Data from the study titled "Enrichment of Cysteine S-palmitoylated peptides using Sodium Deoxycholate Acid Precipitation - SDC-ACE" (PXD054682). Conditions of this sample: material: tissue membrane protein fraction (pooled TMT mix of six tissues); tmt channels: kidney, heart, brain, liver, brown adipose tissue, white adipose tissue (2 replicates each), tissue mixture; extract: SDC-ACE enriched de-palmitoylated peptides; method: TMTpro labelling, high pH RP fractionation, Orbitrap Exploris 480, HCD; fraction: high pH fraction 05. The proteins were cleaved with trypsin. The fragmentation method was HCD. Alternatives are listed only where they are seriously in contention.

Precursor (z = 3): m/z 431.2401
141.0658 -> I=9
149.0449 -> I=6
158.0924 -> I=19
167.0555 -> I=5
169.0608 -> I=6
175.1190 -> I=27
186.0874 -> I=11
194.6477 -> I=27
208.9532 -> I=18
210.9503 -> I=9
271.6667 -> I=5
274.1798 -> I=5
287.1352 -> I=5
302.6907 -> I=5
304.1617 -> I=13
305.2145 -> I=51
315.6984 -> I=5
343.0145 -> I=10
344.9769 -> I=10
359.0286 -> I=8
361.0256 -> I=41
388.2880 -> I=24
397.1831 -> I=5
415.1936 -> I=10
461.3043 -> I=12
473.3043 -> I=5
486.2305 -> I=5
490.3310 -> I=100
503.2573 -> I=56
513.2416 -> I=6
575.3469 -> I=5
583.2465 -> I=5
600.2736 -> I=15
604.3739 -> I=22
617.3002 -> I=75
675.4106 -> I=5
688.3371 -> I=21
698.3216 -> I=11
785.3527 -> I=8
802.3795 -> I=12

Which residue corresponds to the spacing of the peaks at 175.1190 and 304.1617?
The interval measures 129.0427 and matches glutamate (E), residue mass 129.0426.

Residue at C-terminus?
Residue: arginine (R).

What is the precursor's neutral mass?
1290.698 Da, i.e. (m/z − 1.00728) × 3.

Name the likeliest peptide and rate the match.
GK[TMTpro]NANAQER, probability 99%

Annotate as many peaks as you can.
y1 (175.1190), y2 (304.1617), y4 (503.2573), y5 (617.3002), y6 (688.3371), y7 (802.3795), b2 (490.3310), b3 (604.3739), b3++ (302.6907), b4 (675.4106), y1-NH3 (158.0924), y2-NH3 (287.1352), y3-NH3 (415.1936), y4-NH3 (486.2305), y5-NH3 (600.2736), y7-NH3 (785.3527), b2-NH3 (473.3043), internal-NA (186.0874), cleaved tag (305.2145)

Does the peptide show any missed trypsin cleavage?
1, located after K2.

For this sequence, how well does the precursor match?
The computed m/z is 431.2394; the error is therefore +1.5 ppm.